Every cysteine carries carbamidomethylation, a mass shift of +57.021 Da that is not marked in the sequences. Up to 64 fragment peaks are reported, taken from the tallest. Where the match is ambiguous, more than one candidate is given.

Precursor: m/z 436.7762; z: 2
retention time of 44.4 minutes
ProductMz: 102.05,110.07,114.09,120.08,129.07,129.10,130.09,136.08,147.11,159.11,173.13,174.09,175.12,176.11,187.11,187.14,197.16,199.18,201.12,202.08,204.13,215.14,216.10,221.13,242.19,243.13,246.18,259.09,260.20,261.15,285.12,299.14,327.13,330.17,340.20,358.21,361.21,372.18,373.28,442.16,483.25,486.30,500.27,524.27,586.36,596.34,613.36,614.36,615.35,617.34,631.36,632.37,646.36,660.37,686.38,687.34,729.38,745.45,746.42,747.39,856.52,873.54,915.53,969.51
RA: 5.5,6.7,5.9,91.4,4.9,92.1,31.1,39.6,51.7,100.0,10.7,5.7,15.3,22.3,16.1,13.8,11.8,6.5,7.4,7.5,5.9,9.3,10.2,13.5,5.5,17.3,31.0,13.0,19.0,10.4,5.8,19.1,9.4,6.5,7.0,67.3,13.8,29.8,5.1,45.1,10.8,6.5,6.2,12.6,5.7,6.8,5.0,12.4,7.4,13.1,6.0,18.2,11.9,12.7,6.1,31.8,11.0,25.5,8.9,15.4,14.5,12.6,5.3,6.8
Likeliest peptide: KLEEILK [fairly high]
Modified residues: none
Monoisotopic mass: 871.5379 Da
Precursor mass error: -0.0 ppm
Intensity explained: 20%
Backbone bonds with an ion: 4 of 6
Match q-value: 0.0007
Residues whose order the peaks leave open: K1-L2
Fragment annotation: 129.10 = y1-H2O; 147.11 = y1; 130.09 = y1-NH3; 260.20 = y2; 483.25 = b4-NH3; 500.27 = b4; 631.36 = y5; 242.19 = b2; 102.05 = imm(E); 373.28 = y3; 613.36 = b5
Likely interfering peptide: FTNSLEMKPGGK, charge 3, m/z 436.89; its peaks: 204.13 = y2; 261.15 = y3; 358.21 = y4; 486.30 = y5; 617.34 = y6

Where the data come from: The sample: organism: Cuerna striata; material: spermatostyles (pooled from several males); extract: SDS-PAGE gel slice, in-gel tryptic digest; fraction: gel slice 2. Enzyme: trypsin. Acquired on Orbitrap Fusion Lumos.